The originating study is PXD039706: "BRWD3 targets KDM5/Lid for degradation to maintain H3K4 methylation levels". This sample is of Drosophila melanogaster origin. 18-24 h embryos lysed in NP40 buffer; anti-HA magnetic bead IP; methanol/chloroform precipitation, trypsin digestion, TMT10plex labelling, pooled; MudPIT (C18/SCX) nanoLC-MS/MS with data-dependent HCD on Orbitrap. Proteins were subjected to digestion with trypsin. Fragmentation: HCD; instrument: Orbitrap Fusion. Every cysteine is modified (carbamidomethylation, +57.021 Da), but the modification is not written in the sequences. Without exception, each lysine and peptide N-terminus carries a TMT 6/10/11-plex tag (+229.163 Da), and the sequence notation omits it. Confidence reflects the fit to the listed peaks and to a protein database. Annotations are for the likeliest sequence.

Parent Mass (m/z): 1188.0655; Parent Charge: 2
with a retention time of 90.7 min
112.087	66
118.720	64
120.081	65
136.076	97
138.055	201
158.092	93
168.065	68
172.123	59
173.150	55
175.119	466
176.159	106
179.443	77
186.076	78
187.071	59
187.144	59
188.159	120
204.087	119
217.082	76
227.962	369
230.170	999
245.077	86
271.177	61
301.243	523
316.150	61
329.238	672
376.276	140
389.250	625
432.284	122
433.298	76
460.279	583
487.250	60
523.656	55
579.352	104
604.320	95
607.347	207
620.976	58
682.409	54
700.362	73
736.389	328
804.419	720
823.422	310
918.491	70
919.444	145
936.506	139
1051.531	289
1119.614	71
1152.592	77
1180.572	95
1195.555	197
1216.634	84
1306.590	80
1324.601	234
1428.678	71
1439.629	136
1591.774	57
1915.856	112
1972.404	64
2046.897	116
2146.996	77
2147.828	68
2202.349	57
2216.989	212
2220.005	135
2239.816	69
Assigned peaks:
mz,ion
175.119,y_1 +R
389.250,y_3 +TL
804.419,y_7
919.444,y_8 +D
1195.555,y_10 +FE
1324.601,y_11 +E
1439.629,y_12 +D
1915.856,y_16
2046.897,y_17 +M
329.238,b_1 +V
460.279,b_2 +M
607.347,b_3 +F
736.389,b_4 +E
823.422,b_5 +S
936.506,b_6 +I
1051.531,b_7 +D
1180.572,b_8 +E
158.092,y_1-NH3
271.177,y_2-NH3
487.250,y_4-NH3
700.362,y_6-NH3
1306.590,y_11-H2O
918.491,b_6-H2O
301.243,a_1
432.284,a_2
579.352,a_3
217.082,int. ES
245.077,int. DE
316.150,int. SID
112.087,imm R-NH3
120.081,imm F
230.170,tag ion
Top hit: VMFESIDEFEDSNVDTLR, almost certain
Mods: only the fixed ones
Calculated mass: 2374.1201 Da
Backbone bonds with an ion: 12 of 17
Order taken from the database: F9-E10, S12-D15, T16-L17